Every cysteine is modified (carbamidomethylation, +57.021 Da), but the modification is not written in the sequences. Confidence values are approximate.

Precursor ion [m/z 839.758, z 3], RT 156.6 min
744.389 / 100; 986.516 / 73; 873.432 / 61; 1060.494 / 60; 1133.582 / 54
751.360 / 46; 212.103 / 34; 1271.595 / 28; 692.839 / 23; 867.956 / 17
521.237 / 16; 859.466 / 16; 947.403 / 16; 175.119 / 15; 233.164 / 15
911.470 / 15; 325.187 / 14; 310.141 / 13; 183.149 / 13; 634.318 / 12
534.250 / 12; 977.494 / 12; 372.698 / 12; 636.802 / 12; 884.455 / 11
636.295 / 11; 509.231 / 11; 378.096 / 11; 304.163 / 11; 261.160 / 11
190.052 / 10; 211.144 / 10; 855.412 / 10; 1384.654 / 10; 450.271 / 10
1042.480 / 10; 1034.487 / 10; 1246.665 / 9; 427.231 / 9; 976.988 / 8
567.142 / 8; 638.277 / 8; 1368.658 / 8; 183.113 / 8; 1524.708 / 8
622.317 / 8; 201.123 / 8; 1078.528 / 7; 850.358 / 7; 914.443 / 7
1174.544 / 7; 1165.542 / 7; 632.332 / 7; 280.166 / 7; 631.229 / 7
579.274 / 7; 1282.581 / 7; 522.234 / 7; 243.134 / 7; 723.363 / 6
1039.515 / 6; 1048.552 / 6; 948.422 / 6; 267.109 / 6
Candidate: LPPAAGDEPPDPNLFIEPITEER
Confidence in the match: almost certain
Modifications: none
Monoisotopic mass: 2516.2435 Da
Protein: Chromodomain-helicase-DNA-binding protein 8 (CHD8, Q9HCK8)
Position in protein: 1860-1882
Residues whose order the peaks leave open: L1-P2, P3-A5, G6-D7, P9-D11, P12-N13, P18-I19, T20-E21
Fragment ions: 175.119: y1, 304.163: y2, 534.250: y4, 744.389: y6, 372.698: y6²⁺, 873.432: y7, 986.516: y8, 1133.582: y9, 1246.665: y10, 1034.487: y18²⁺, 211.144: b2, 450.271: b5, 622.317: b7, 751.360: b8, 1060.494: b11, 1271.595: b13, 855.412: y7-H2O, 1042.480: b11-H2O, 183.149: a2, 723.363: a8, 212.103: internal PN, 233.164: internal LF-CO, 243.134: internal IE, 261.160: internal LF, 310.141: internal PPD, 325.187: internal PNL, 509.231: internal PPAAGD, 521.237: internal PPDPN, 634.318: internal PPDPNL

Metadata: The sample was sourced from Homo sapiens. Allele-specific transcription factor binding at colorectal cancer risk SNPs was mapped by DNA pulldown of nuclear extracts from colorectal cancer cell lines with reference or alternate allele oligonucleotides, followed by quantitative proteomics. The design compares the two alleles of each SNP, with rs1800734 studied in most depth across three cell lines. Experimental condition: strain: LoVo. For digestion, trypsin was used. Fragmentation | HCD.